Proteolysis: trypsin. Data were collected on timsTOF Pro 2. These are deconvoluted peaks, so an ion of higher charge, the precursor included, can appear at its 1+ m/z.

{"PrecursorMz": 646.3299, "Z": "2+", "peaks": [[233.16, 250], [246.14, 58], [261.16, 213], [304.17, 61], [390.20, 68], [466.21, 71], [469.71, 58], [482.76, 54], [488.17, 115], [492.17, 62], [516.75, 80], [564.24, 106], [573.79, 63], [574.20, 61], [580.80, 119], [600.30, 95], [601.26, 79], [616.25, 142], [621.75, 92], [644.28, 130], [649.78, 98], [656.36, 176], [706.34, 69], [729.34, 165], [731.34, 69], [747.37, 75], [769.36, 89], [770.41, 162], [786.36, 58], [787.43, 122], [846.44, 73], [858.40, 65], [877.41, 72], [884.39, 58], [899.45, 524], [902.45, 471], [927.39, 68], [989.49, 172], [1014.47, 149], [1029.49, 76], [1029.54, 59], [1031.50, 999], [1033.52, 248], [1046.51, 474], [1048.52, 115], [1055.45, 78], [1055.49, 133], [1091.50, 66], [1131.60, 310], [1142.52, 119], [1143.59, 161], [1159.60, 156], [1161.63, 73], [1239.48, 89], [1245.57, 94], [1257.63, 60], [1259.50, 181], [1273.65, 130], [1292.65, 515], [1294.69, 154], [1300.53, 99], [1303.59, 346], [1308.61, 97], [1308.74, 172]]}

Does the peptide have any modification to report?
No, nothing to report.

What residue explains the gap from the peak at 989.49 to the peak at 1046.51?
The residue mass of glycine (G) is 57.02, which matches the gap of 57.02.

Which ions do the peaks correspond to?
246.14 -> y2 +IN, 787.43 -> y7, 902.45 -> y8 +D, 1031.50 -> y9 +E, 261.16 -> b2 +FI, 390.20 -> b3 +E, 747.37 -> b6 +DNK, 989.49 -> b8 +EI, 1046.51 -> b9 +G, 1159.60 -> b10 +I, 656.36 -> y6-NH3, 770.41 -> y7-NH3, 1014.47 -> y9-NH3, 601.26 -> b5-H2O, 858.40 -> b7-H2O, 1029.49 -> b9-NH3, 233.16 -> a2, 1131.60 -> a10

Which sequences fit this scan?
FIEDNKEIGIN
Assignment confidence: firm, 99%
Lower-ranked matches: none

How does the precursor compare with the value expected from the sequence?
theoretical_mz=646.3301; error=-0.3 ppm.

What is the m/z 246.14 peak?
What appears at m/z 246.14 is y2, namely the last 2 residues (IN), charge 1+.

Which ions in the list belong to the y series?
y2, y7, y8 and y9.